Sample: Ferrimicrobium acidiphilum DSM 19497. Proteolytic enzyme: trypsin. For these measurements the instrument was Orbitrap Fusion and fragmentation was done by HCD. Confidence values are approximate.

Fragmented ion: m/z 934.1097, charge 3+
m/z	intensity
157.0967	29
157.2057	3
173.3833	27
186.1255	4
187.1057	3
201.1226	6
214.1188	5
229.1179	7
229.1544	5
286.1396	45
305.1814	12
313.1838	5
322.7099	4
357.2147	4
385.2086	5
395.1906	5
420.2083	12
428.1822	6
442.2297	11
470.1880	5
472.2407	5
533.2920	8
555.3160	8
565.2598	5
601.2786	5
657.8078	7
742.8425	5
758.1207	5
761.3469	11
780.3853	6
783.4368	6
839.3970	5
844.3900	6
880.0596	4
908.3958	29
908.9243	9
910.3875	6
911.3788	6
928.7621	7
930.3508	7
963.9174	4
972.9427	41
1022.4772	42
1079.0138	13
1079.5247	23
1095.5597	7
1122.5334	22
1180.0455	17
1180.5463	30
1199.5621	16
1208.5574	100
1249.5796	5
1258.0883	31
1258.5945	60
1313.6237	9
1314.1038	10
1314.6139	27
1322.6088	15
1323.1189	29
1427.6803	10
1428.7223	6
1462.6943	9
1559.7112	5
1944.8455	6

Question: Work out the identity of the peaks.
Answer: {"305.1814": "y(3)", "420.2083": "y(4)", "533.2920": "y(5)", "783.4368": "y(7)", "1314.6139": "y(11)", "657.8078": "y(11) 2+", "1427.6803": "y(12)", "972.9427": "y(16) 2+", "1022.4772": "y(17) 2+", "1079.0138": "y(18) 2+", "1122.5334": "y(19) 2+", "1180.0455": "y(20) 2+", "1208.5574": "y(21) 2+", "1258.0883": "y(22) 2+", "1322.6088": "y(23) 2+", "157.0967": "b(2)", "286.1396": "b(3)", "385.2086": "b(4)", "442.2297": "b(5)", "186.1255": "y(2)-H2O", "187.1057": "y(2)-NH3", "1249.5796": "y(22)-NH3 2+", "1314.1038": "y(23)-NH3 2+", "357.2147": "a(4)", "201.1226": "internal-SL", "229.1179": "internal-VE", "1079.5247": "y(18) 2+ M+1", "1180.5463": "y(20) 2+ M+1", "1258.5945": "y(22) 2+ M+1", "1323.1189": "y(23) 2+ M+1"}

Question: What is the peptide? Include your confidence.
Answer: GVEVGDSLVEEQMIDQC[Carbamidomethyl]QHLLDTGK - 0.99

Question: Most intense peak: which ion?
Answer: Ion: y(21) 2+. m/z: 1208.5574. Corresponds to the last 21 residues (GDSLVEEQMIDQCQHLLDTGK), charge 2+.

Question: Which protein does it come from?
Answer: Phosphoglycerate kinase (pgk, A0A0D8FUS2), residues 214 to 238.